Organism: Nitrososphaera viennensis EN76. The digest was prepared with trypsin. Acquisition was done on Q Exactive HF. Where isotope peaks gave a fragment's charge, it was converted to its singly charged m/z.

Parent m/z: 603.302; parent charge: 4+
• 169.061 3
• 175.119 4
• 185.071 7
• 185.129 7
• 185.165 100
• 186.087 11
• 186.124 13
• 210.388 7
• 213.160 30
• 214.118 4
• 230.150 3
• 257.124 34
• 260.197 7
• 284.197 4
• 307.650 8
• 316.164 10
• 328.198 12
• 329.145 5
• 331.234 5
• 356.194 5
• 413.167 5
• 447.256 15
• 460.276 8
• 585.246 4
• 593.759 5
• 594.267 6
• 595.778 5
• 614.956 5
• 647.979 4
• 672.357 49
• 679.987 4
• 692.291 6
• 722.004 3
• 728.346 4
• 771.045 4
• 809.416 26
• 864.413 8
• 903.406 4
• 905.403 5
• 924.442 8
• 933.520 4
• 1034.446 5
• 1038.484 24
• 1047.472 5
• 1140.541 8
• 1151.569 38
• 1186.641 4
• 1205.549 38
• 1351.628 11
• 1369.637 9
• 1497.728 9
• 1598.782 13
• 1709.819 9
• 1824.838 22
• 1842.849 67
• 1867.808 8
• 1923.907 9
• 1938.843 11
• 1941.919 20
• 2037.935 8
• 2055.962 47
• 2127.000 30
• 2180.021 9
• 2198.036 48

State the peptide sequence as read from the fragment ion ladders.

Precursor: m/z 603.302; charge: 4+; neutral mass: 2409.179 Da.

The y ions, taken from the C-terminus, build up from water plus a proton (19.018):
y2 260.197: +241.179 = a gap consistent with K + L/I
y3 331.234: +71.037 = A
y4 460.276: +129.042 = E
y6 672.357: +212.081 = a gap consistent with D + P
y7 809.416: +137.059 = H
y8 924.442: +115.026 = D
y9 1038.484: +114.042 = N
y10 1151.569: +113.085 = L/I
y? 1369.637: +218.068 = a gap consistent with A + M(+15.99), or M + S
y? 1497.728: +128.091 = K
y? 1598.782: +101.054 = T
y? 1842.849: +244.067 = a gap consistent with D + E
y? 1941.919: +99.070 = V
y? 2055.962: +114.043 = N
y? 2127.000: +71.038 = A
y? 2198.036: +71.036 = A
How far from the last y ion to MH+? 212.15 = a gap consistent with L/I + V

Stepping through the b ions from the N-terminus, beginning from a proton (1.007):
b2 213.160: +212.153 = a gap consistent with L/I + V
b3 284.197: +71.037 = A

Result: <212.153>AANV<244.067>TK<218.068>LNDH<212.081>EA<241.179>, incomplete where a mass is shown. I and L are not distinguished.

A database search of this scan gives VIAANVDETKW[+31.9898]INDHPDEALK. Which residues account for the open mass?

VI weighs 212.152, for the gap of 212.153.
DE weighs 244.070, for the gap of 244.067.
W[+31.9898] weighs 218.069, for the gap of 218.068.
PD weighs 212.080, for the gap of 212.081.
LK weighs 241.179, for the gap of 241.179.
Calculated mass 2409.181 Da; observed 2409.179 Da.

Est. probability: 90%
Peak identities: 185.165: a2, 1842.849: y15, 672.357: y6, 2198.036: y19, 2055.962: y17, 1151.569: y10, 257.124: AAN internal, 213.160: b2, 2127.000: y18, 809.416: y7, 1038.484: y9, 1824.838: y15-18, 1941.919: y16, 1598.782: y13, 186.124: NV-28 internal, 186.087: AN internal, 1351.628: y11-18, 2180.021: y19-18, 1369.637: y11, 1709.819: y14-18, 1497.728: y12, 1923.907: y16-18, 460.276: y4, 2037.935: y17-18, 864.413: y14^2, 924.442: y8, 185.129: IA internal, 260.197: y2, 356.194: AANV internal, 331.234: y3, 329.145: NVD internal, 614.956: y15^3, 413.167: PDEA internal, 214.118: NV internal, 284.197: b3, 771.045: y20^3, 647.979: y16^3, 230.150: TK internal